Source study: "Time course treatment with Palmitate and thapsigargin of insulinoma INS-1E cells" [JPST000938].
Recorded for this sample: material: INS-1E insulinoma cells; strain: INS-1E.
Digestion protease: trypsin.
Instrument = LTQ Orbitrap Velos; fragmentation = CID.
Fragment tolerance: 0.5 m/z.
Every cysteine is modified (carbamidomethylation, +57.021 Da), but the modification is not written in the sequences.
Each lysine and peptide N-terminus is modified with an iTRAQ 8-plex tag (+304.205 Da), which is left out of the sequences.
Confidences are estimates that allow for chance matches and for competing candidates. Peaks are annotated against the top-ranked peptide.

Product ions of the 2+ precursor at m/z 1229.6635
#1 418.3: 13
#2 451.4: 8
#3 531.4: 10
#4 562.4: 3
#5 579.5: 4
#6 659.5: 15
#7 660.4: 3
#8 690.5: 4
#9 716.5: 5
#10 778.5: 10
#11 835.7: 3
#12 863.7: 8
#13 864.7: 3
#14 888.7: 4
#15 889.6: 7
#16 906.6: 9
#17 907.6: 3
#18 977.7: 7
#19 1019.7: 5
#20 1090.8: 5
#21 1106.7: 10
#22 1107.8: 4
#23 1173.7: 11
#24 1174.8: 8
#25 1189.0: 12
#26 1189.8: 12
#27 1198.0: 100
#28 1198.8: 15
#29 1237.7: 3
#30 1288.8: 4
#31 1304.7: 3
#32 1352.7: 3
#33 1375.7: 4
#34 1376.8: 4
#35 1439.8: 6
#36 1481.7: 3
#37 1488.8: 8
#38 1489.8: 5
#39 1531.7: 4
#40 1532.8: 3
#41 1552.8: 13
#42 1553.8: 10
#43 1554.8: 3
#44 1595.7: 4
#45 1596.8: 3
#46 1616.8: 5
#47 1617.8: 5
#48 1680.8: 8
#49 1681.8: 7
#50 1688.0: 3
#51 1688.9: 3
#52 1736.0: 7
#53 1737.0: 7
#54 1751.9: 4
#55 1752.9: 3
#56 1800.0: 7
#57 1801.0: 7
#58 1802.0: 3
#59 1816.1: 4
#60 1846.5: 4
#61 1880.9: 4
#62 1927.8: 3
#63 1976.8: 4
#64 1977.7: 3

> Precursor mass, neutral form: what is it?
2457.312 Da, obtained as 2 × (m/z − 1.00728).

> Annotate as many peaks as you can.
451.4 -> y(1), 579.5 -> y(2), 778.5 -> y(4), 906.6 -> y(5), 1019.7 -> y(6), 1090.8 -> y(7), 1237.7 -> y(8), 1352.7 -> y(9), 1481.7 -> y(10), 1595.7 -> y(11), 1800.0 -> y(13), 418.3 -> b(1), 531.4 -> b(2), 659.5 -> b(3), 716.5 -> b(4), 863.7 -> b(5), 977.7 -> b(6), 1106.7 -> b(7), 1439.8 -> b(10), 1552.8 -> b(11), 1680.8 -> b(12), 1751.9 -> b(13), 562.4 -> y(2)-17, 690.5 -> y(3)-17, 888.7 -> y(5)-18, 889.6 -> y(5)-17, 835.7 -> a(5), 660.4 -> b(3) 13C, 864.7 -> b(5) 13C, 907.6 -> y(5) 13C, 1107.8 -> b(7) 13C, 1553.8 -> b(11) 13C, 1596.8 -> y(11) 13C, 1681.8 -> b(12) 13C, 1752.9 -> b(13) 13C, 1801.0 -> y(13) 13C

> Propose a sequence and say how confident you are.
LLQGFNEDM(+15.99)AIQAQQK
Est. probability: 0.99